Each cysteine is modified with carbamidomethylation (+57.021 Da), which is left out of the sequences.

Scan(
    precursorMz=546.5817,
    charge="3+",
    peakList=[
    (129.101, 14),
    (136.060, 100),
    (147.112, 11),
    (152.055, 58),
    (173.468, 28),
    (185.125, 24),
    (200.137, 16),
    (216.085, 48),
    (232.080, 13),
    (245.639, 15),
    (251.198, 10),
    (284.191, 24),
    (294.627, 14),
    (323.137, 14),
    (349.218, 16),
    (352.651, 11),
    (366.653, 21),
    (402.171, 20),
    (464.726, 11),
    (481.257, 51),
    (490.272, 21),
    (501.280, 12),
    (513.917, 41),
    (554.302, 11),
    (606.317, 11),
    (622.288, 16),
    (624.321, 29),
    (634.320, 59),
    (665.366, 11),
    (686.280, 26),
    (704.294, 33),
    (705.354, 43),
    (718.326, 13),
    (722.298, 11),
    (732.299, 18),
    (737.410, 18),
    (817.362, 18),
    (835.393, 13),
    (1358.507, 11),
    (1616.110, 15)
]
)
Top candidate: R[+10.0083]LS[+79.9663]STSLASGHS[+79.9663]VR[+10.0083] (65%); alternatively R[+10.0083]LSS[+79.9663]TSLASGHS[+79.9663]VR[+10.0083] (25%)
The site of the modification is ambiguous.
Species: Homo sapiens; Precursor neutral mass: 1636.723 Da
Peak assignments under the best match: 185.125: y1, 245.639: y4-H3PO4++, 284.191: y2, 294.627: y4++, 323.137: y5++, 349.218: b3-H3PO4, 352.651: b6-H2O++, 366.653: y6++, 402.171: y7++, 490.272: y4-H3PO4, 513.917: precursor-H3PO4+++, 624.321: b6-H3PO4, 634.320: y6-H3PO4, 704.294: b6-H2O, 705.354: y7-H3PO4, 722.298: b6, 732.299: y6, 737.410: b7-H3PO4, 835.393: b7

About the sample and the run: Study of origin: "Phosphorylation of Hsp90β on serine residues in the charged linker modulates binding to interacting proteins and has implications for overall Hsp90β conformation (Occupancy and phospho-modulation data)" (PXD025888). Species of origin: Homo sapiens. The data come from Orbitrap Fusion.